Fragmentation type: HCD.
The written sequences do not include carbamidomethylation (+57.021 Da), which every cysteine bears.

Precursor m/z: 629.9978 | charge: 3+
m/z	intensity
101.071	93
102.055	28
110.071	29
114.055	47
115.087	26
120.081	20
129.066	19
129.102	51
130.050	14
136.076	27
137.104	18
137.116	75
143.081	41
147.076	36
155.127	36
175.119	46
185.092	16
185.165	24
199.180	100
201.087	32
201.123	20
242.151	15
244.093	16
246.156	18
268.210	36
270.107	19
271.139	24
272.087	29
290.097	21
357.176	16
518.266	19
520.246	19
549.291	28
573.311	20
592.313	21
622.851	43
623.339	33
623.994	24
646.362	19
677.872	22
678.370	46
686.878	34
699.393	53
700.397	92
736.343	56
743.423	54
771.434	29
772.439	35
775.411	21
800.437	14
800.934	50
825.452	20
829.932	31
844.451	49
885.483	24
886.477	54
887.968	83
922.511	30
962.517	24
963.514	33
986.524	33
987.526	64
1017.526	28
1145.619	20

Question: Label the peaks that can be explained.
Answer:
* 147.076 = y1
* 518.266 = y5
* 646.362 = y6
* 775.411 = y7
* 1017.526 = y9
* 1145.619 = y10
* 573.311 = y10^2
* 622.851 = y11^2
* 686.878 = y12^2
* 743.423 = y13^2
* 800.934 = y14^2
* 844.451 = y15^2
* 887.968 = y16^2
* 592.313 = y16^3
* 114.055 = b1
* 201.087 = b2
* 129.066 = y1-18
* 130.050 = y1-17
* 677.872 = y12-18^2
* 678.370 = y12-17^2
* 270.107 = b3-18
* 623.994 = parent-18^3
* 272.087 = int(SSD-18)
* 290.097 = int(SSD)
* 357.176 = int(DIQ)
* 101.071 = imm(Q)
* 102.055 = imm(E)

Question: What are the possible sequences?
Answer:
  [+42.0106]-ASSDIQVKELEKRASGQ | 99%